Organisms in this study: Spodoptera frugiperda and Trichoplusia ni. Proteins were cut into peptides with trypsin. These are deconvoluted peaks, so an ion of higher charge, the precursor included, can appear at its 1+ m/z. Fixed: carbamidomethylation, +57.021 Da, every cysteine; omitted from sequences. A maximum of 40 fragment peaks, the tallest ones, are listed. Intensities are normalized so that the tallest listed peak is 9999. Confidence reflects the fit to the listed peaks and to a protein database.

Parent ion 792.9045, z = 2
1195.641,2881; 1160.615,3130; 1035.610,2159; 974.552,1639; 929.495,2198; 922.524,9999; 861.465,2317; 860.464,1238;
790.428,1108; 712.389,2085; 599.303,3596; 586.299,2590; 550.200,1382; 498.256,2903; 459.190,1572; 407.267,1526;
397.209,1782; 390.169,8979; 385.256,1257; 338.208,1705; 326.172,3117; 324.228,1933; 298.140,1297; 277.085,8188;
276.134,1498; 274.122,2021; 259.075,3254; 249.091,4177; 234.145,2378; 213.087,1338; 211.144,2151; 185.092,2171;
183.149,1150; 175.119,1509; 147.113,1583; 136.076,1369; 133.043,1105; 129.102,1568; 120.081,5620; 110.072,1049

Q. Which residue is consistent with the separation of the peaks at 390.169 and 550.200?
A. The match is cysteine (C) with carbamidomethylation: gap 160.031, residue mass 160.031.

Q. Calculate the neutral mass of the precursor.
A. Result 1583.794 Da; calc: (m/z − 1.00728) × 2.

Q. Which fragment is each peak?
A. 147.113 -> y1 +K, 234.145 -> y2 +S, 397.209 -> y3 +Y, 498.256 -> y4 +T, 599.303 -> y5 +T, 712.389 -> y6 +L, 922.524 -> y8 +PL, 1035.610 -> y9 +L, 1195.641 -> y10 +C, 277.085 -> b2 +M(ox)E, 390.169 -> b3 +L, 550.200 -> b4 +C, 129.102 -> y1-H2O, 213.087 -> b2-CH4SO, 259.075 -> b2-H2O, 326.172 -> b3-CH4SO, 249.091 -> a2, 183.149 -> int(LP-CO), 211.144 -> int(LP), 274.122 -> int(LC), 324.228 -> int(LPL), 133.043 -> imm. C(cam), 136.076 -> imm. Y

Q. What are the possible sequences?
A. M(ox)ELCLPLLTTYSK (99%)

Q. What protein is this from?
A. Exocyst complex component (LOC118264043, A0A9R0CX80, Spodoptera frugiperda), residues 117 to 129; it is shared, with other genes numbering 2.

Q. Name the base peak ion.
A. The peak at m/z 922.524 is the ion y8, which here means the last 8 residues (PLLTTYSK), charge 1+.